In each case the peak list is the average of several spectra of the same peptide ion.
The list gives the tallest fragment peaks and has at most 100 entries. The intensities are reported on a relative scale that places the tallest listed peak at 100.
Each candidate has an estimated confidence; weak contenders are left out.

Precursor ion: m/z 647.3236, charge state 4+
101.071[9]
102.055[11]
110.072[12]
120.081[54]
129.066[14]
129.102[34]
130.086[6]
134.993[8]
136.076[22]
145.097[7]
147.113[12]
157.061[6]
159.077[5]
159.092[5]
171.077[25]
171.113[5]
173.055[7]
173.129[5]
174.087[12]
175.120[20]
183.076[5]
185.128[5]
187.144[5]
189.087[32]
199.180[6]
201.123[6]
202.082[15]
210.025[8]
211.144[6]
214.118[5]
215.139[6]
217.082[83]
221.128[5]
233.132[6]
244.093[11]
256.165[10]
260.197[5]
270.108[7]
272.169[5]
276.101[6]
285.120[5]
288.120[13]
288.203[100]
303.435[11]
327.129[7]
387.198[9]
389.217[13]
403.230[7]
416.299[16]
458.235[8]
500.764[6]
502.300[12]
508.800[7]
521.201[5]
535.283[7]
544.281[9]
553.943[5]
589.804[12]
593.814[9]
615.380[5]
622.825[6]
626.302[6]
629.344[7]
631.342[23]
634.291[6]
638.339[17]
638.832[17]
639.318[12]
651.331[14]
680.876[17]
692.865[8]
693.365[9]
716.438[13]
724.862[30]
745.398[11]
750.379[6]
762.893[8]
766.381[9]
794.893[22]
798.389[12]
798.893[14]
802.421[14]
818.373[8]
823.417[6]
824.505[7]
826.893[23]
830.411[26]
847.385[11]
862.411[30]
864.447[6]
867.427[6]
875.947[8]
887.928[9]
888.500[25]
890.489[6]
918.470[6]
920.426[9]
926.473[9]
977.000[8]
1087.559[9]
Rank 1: NSTAM(+15.99)LTTFNEVNMKPIM(+15.99)DLRK, probability 98%
Molecular formula: C109H184N30O36S3
Intensity explained: 26%
Bond coverage: 13 of 21
Species: Escherichia coli
Ion assignments: imm(F) at 120.081; y1-H2O at 129.102; y7 at 888.500; y10 2+ at 631.342; y11 2+ at 680.876; y3 at 416.299; b2 at 202.082; y13 2+ at 802.421; y1 at 147.113; a2 at 174.087; y12 2+ at 745.398; imm(E) at 102.055; y15 2+ at 926.473; b8-H2O at 818.373; y16 2+ at 977.000; y14 2+ at 875.947; y13 3+ at 535.283; y7-CH4SO at 824.505; y8 2+ at 508.800; y1-NH3 at 130.086; b6 at 634.291; y10-NH3 2+ at 622.825; b3-H2O at 285.120; b5 at 521.201

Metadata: The sample was prepared from Escherichia coli. Fragmentation by HCD.